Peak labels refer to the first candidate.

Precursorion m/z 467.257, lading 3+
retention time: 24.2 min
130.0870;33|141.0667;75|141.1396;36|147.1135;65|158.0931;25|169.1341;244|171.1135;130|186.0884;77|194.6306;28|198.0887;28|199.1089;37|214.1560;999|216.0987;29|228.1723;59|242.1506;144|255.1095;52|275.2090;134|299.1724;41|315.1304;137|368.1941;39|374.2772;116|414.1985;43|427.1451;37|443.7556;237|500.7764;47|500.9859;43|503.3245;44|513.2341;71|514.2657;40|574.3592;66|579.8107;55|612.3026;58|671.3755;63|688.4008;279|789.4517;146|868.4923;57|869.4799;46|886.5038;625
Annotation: 147.1135 = y1, 275.2090 = y2, 374.2772 = y3, 503.3245 = y4, 574.3592 = y5, 688.4008 = y6, 789.4517 = y7, 886.5038 = y8, 443.7556 = y8++, 500.7764 = y9++, 579.8107 = y11++, 242.1506 = b2, 299.1724 = b3, 514.2657 = b5, 130.0870 = y1-NH3, 671.3755 = y6-NH3, 868.4923 = y8-H2O, 869.4799 = y8-NH3, 214.1560 = a2, 158.0931 = internal NA-CO, 171.1135 = internal LG, 186.0884 = internal NA, 198.0887 = internal TN-H2O, 199.1089 = internal PT, 216.0987 = internal TN, 228.1723 = internal VK, 315.1304 = internal NAE, 414.1985 = internal TNPT, 513.2341 = internal PTNAE, 612.3026 = internal PTNAEV
Peptide: (cam)-ALGTNPTNAEVKK
Confidence: moderate, 70%
Measured neutral mass: 1398.749 Da

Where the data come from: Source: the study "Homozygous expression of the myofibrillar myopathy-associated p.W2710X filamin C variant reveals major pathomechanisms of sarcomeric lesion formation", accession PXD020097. The sample was obtained from Mus musculus. The sample: material: soleus muscle fiber sarcoplasm, laser-microdissected; extract: tryptic digest. The proteins had been digested by trypsin. Acquisition was done on Q Exactive.